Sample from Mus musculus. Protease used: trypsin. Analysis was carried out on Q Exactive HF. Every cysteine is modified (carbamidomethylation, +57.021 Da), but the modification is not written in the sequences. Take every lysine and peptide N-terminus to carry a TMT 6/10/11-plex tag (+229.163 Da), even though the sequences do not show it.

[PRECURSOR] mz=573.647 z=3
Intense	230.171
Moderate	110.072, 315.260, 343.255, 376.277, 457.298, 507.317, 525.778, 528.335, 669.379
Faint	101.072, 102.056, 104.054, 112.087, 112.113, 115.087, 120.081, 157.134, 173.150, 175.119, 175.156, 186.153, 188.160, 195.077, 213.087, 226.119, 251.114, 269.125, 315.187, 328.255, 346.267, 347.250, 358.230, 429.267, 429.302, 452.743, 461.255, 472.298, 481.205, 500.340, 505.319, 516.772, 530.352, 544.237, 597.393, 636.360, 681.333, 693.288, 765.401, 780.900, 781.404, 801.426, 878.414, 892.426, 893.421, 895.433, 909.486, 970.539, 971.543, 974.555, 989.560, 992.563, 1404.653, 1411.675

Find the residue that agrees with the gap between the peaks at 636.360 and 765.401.
Measured gap 129.041 versus residue mass 129.043: a match to glutamate (E).

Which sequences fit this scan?
INPDEREEMK, confident, 99%

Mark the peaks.
ion	m/z
E immonium	102.056
M immonium	104.054
R-NH3 immonium	112.087
cleaved tag	230.171
a1	315.260
b1	343.255
y1	376.277
a2	429.302
y5-NH3++	452.743
b2	457.298
y5++	461.255
y2	507.317
y6-H2O++	516.772
y6++	525.778
int. EREE	544.237
y3	636.360
b4	669.379
y4	765.401

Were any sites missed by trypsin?
1 missed: after R6.

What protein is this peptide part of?
Glutamate--cysteine ligase regulatory subunit (Gclm, O09172), residues 81 to 90.

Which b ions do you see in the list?
b1, b2 and b4.